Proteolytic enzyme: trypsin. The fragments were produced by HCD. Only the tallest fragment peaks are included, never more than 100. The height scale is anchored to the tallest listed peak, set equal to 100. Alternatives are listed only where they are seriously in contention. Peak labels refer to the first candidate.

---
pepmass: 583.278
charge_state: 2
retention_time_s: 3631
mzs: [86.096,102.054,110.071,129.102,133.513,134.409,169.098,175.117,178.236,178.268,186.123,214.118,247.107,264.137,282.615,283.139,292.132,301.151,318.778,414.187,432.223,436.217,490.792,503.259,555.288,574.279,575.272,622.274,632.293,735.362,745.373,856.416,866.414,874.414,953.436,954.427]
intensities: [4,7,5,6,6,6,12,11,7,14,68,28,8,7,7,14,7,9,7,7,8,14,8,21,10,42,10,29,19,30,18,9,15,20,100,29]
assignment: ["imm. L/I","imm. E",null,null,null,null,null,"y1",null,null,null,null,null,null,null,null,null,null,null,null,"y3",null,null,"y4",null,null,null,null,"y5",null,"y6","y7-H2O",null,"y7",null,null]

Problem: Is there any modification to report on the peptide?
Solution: No, none.

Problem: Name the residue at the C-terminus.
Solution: Arginine, written R.

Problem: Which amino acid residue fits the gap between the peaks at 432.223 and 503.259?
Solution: The difference is 71.036, which corresponds to alanine (A), residue mass 71.037.

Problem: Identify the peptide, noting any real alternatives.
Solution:
* QYELEAQER, probability 99%

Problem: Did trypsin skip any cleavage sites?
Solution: Zero.

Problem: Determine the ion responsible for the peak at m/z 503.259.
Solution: The peak at m/z 503.259 is assigned to y4, which represents the last 4 residues (AQER), charge 1+.

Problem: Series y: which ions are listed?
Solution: y1, y3, y4, y5, y6 and y7.